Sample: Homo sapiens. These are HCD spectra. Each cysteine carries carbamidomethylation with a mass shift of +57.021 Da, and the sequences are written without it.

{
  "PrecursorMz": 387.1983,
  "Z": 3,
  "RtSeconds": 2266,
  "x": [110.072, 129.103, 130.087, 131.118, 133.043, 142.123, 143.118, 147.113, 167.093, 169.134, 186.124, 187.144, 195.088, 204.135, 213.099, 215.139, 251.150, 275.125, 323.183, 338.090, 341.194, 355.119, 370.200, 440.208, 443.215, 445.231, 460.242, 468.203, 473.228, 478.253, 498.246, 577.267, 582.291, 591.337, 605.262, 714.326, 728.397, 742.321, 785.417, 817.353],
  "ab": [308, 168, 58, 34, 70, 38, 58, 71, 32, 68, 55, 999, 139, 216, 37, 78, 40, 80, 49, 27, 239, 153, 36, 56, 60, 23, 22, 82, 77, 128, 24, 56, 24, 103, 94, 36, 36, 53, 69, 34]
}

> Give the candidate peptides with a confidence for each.
TLCGHLHHGK
Estimated confidence: 0.99

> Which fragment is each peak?
187.144 (a2), 110.072 (imm H), 341.194 (y3), 204.135 (y2), 129.103 (y1-H2O), 355.119 (internal CGH), 195.088 (internal GH), 478.253 (y4), 591.337 (y5), 468.203 (internal LCGH), 275.125 (internal HH), 215.139 (b2), 473.228 (y8^2+), 147.113 (y1), 133.043 (imm C(cam)), 785.417 (y7), 130.087 (y1-NH3), 186.124 (y2-H2O), 323.183 (y3-H2O), 251.150 (internal HL), 728.397 (y6), 167.093 (internal GH-CO), 445.231 (internal GHLH), 460.242 (y4-H2O)

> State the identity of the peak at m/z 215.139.
m/z 215.139 is b2: the first 2 residues (TL), charge 1+.

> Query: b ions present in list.
b2.

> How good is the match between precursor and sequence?
Compared with the calculated m/z (387.1978), the error amounts to +1.2 ppm.